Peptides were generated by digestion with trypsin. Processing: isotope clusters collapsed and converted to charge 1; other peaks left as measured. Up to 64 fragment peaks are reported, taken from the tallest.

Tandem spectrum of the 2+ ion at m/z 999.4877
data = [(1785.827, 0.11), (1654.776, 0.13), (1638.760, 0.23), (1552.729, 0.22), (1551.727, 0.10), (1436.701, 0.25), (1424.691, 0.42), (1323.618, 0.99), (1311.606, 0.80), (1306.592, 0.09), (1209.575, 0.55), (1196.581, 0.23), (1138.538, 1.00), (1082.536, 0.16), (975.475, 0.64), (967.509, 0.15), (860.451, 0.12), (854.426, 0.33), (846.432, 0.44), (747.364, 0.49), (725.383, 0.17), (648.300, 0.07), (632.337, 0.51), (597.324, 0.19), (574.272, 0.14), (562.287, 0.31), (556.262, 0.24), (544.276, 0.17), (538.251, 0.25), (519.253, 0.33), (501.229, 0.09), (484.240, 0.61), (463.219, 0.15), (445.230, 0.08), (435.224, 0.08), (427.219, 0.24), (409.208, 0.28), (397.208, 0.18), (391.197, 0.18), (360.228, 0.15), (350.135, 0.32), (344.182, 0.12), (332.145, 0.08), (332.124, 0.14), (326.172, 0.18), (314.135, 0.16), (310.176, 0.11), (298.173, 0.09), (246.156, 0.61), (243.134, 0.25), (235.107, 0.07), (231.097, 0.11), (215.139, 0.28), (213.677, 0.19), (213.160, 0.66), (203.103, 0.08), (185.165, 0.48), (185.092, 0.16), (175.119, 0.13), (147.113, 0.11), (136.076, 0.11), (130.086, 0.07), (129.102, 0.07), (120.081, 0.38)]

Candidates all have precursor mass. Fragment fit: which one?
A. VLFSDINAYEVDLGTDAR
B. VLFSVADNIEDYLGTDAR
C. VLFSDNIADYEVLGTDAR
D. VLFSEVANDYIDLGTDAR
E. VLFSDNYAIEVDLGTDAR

A, namely VLFSDINAYEVDLGTDAR. b and y ion matches: 18 for A, 10 for B, 15 for C, 14 for D and 14 for E.

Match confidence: strong
Ion assignments: 175.119 -> y(1) | 246.156 -> y(2) | 519.253 -> y(5) | 632.337 -> y(6) | 747.364 -> y(7) | 846.432 -> y(8) | 975.475 -> y(9) | 1138.538 -> y(10) | 1209.575 -> y(11) | 1323.618 -> y(12) | 1436.701 -> y(13) | 1551.727 -> y(14) | 1638.760 -> y(15) | 1785.827 -> y(16) | 213.160 -> b(2) | 360.228 -> b(3) | 562.287 -> b(5) | 860.451 -> b(8) | 1306.592 -> y(12)-NH3 | 544.276 -> b(5)-H2O | 185.165 -> a(2) | 235.107 -> internal-FS | 332.124 -> internal-FSD-H2O | 350.135 -> internal-FSD | 463.219 -> internal-LFSD | 120.081 -> imm. F | 136.076 -> imm. Y